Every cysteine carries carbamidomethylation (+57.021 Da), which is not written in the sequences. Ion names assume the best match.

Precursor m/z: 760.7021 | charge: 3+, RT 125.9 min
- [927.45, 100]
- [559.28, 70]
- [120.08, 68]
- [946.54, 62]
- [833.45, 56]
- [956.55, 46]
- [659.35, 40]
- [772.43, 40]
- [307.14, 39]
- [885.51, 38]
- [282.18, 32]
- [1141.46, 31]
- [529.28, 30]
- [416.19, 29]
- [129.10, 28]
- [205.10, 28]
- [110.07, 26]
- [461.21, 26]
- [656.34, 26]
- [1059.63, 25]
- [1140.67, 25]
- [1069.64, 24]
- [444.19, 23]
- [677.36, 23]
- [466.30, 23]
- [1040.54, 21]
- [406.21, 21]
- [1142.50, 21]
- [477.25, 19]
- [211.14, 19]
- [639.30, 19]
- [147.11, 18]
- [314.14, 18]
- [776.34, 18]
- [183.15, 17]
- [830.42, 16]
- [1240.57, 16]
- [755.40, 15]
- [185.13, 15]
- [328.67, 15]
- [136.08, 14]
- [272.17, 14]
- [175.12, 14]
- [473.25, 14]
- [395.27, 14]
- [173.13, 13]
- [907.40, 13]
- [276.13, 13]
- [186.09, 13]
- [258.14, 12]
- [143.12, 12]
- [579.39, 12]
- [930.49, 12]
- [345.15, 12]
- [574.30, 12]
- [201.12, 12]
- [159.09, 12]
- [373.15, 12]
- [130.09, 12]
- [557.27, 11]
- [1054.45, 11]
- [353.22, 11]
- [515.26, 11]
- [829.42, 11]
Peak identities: 110.07 is Imm-H | 120.08 is Imm-F | 129.10 is y1-H2O+ | 130.09 is y1-NH3+ | 147.11 is y1+ | 258.14 is y2-H2O+ | 328.67 is b6++ | 559.28 is b5+ | 639.30 is y5+ | 656.34 is b6+ | 755.40 is b7+ | 907.40 is y7+ | 927.45 is b9+ | 1040.54 is b10+ | 1240.57 is y10+
Proposed peptide: SRVTDPVGDIVSFMHSFEEK
Match confidence: 0.99
Alternatives: -
Modified residues: none | Molecular formula: C100H154N26O33S | Calculated monoisotopic mass: 2279.0892 Da | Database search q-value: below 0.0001 | Protein: FAS-associated factor 2 (Faf2, Q3TDN2) | Species: Mus musculus
Probable second peptide in the scan: FGANAILGVSLAVCK/2 at m/z 760.42, with 205.10 is b2+ | 276.13 is b3+ | 307.14 is y2+ | 406.21 is y3+ | 461.21 is b5+ | 477.25 is y4+ | 574.30 is b6+ | 677.36 is y6+ | 833.45 is y8+ | 946.54 is y9+ | 1059.63 is y10+

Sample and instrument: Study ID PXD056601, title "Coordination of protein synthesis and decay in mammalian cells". The sample was sourced from Mus musculus. Protease used: trypsin. Run on Orbitrap Exploris 480, fragmented with HCD.